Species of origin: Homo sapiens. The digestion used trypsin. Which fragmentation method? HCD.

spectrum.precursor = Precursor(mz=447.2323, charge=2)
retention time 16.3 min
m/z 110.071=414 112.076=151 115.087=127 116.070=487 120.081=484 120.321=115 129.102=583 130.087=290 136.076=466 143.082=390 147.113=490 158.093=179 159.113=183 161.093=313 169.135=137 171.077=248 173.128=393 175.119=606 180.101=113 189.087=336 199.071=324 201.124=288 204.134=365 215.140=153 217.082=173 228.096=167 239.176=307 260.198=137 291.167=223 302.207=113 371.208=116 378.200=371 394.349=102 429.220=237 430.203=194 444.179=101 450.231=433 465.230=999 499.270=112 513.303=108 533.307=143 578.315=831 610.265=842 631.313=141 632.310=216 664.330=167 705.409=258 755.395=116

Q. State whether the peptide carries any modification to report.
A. No, none to report.

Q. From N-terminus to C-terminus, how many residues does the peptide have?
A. Number of residues: 9.

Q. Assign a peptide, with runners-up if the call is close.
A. ESVLSSSGK, 99%

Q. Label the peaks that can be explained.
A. [(147.113, "y1"), (204.134, "y2"), (291.167, "y3"), (378.200, "y4"), (465.230, "y5"), (578.315, "y6"), (217.082, "b2"), (129.102, "y1-H2O"), (130.087, "y1-NH3"), (199.071, "b2-H2O"), (189.087, "a2")]